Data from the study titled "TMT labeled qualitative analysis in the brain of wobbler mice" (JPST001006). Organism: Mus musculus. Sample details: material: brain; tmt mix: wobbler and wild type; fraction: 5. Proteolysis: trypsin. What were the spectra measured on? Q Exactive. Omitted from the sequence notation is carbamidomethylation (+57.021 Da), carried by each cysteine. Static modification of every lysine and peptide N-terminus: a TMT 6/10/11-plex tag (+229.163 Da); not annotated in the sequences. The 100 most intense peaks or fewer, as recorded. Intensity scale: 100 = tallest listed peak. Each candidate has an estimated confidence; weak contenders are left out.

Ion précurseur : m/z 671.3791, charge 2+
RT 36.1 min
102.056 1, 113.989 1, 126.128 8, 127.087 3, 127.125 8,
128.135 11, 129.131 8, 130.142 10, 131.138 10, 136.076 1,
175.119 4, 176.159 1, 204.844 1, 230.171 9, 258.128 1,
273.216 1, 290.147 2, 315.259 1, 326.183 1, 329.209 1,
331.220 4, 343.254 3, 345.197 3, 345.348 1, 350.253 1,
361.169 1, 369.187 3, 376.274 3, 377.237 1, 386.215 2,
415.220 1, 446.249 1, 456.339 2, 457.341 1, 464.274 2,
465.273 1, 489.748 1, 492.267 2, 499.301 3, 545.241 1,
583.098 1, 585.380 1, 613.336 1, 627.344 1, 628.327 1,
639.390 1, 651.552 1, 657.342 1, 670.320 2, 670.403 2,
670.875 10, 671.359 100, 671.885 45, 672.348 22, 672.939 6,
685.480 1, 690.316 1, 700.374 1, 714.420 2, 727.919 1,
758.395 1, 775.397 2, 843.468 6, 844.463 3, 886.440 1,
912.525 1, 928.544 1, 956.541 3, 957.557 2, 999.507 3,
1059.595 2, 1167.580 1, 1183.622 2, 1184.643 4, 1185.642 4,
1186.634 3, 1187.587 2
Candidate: LLEEEIPGGR (confident)
PTMs: only the fixed ones | Calculated mass: 1340.7503 Da | Precursor mass error: -4.9 ppm | Explained intensity: 28% | Bond coverage: 7 of 9 | Protein: Abl interactor 2 (Abi2, P62484) | Position in protein: 7-16 | Order not fixed by the main ion series: P7-G9
Peak identities: 175.119 -> y1, 386.215 -> y4, 499.301 -> y5, 886.440 -> y8, 999.507 -> y9, 343.254 -> b1, 456.339 -> b2, 585.380 -> b3, 714.420 -> b4, 843.468 -> b5, 956.541 -> b6, 369.187 -> y4-NH3, 315.259 -> a1, 102.056 -> Imm-E, 230.171 -> whole tag, 126.128 -> reporter ion, 127.125 -> reporter ion, 128.135 -> reporter ion, 129.131 -> reporter ion, 130.142 -> reporter ion, 131.138 -> reporter ion, 457.341 -> b2 isotope